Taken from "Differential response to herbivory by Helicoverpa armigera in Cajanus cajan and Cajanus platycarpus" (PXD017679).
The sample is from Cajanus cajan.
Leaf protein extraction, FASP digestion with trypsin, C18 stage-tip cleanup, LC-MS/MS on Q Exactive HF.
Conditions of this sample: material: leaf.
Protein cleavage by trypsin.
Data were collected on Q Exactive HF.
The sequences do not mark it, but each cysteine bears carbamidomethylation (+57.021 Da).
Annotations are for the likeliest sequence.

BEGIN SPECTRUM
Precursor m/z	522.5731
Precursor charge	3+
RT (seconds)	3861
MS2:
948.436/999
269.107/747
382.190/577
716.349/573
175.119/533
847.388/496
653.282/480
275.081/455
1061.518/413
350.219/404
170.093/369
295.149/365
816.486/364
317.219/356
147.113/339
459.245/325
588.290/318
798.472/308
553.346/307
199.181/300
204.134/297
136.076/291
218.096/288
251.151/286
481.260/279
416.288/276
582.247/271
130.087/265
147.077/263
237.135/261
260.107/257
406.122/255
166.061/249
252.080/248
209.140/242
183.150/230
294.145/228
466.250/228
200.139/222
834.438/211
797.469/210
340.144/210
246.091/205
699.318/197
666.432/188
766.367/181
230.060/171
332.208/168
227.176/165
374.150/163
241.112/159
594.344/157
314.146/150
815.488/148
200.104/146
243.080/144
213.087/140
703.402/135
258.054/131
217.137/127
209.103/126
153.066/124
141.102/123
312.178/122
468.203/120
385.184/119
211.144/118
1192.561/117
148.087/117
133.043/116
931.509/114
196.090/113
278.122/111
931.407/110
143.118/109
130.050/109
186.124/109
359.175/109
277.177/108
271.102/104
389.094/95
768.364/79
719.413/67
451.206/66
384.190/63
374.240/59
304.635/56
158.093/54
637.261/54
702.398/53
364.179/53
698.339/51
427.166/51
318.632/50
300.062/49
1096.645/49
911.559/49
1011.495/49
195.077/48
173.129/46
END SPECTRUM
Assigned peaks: {"948.436": "y7", "716.349": "y5", "175.119": "y1", "847.388": "y6", "1061.518": "y8", "295.149": "y2-NH3", "459.245": "y3", "588.290": "y4", "260.107": "b2", "406.122": "int. CNM", "699.318": "y5-NH3", "374.150": "b3", "312.178": "y2", "1192.561": "y9", "133.043": "C(cam) immonium", "931.407": "y7-NH3", "359.175": "int. NML", "158.093": "y1-NH3", "698.339": "y5-H2O"}
Putative peptide: VCNMLTMQEFHR
Assignment confidence: 99%
Other contenders: none close
Mods: only the fixed ones; Elemental formula: C65H104N20O19S3; Theoretical neutral mass: 1564.6949 Da; Explained intensity: 27%; Bond coverage: 10 of 11; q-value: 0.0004
Further peaks fit a co-eluting peptide: MHAQNAIMLHVLGK (3+), giving y1 147.113, y2 204.134, b2 269.107, y3 317.219, b3 340.144, y4 416.288, b4 468.203, y5 553.346, b5 582.247, b6 653.282, y6 666.432, b7 766.367, y7 797.469